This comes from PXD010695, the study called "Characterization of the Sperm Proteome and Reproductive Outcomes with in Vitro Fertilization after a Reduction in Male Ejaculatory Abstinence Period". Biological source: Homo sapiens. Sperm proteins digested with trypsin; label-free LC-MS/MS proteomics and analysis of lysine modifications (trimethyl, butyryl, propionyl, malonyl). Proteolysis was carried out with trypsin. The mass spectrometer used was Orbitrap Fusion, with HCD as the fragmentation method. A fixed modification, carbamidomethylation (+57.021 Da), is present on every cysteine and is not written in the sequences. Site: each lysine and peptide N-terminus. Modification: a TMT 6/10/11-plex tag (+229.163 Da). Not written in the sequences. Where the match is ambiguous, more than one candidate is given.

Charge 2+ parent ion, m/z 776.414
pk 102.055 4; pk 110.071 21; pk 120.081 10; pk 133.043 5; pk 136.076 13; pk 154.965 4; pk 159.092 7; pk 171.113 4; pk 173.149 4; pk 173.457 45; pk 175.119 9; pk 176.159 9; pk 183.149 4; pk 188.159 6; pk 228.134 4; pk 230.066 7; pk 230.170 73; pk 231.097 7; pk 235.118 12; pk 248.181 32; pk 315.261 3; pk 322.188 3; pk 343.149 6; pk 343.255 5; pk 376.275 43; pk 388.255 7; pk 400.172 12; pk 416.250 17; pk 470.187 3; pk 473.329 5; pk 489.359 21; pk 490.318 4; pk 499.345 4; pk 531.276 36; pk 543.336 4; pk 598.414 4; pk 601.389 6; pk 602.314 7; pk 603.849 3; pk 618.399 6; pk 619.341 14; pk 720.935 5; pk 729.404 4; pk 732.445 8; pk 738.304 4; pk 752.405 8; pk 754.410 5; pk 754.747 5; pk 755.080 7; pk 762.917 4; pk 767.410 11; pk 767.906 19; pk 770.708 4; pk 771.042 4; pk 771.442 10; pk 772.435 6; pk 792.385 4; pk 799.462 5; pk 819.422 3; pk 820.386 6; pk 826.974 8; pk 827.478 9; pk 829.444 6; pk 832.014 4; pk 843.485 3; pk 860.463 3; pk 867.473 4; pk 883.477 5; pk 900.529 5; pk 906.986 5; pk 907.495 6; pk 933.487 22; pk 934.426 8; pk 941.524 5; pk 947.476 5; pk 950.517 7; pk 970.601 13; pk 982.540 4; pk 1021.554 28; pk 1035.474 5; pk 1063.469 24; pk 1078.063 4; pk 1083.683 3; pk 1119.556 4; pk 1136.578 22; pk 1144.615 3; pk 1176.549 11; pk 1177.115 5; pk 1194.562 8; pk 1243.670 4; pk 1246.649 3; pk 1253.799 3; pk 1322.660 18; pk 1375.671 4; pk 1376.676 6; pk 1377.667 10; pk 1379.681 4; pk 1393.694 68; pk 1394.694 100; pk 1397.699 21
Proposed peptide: WDAW[Dioxidation]NELK, very likely
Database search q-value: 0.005
From protein: Acyl-CoA-binding protein (DBI, P07108)
Measured neutral mass: 1550.813 Da
Stretches of unproven order: none
Explained peaks: imm(E) = 102.055; imm(W) = 159.092; tag ion = 230.170; y1 = 376.275; a1 = 388.255; b1 = 416.250; y2 = 489.359; b2 = 531.276; b3 = 602.314; y3 = 618.399; y4 = 732.445; prec-H2O²⁺ = 767.410; prec-NH3²⁺ = 767.906; a4 = 792.385; b4 = 820.386; y5-NH3 = 933.487; b5 = 934.426; y5 = 950.517; y6 = 1021.554; a6 = 1035.474; b6 = 1063.469; y7-NH3 = 1119.556; y7 = 1136.578; b7 = 1176.549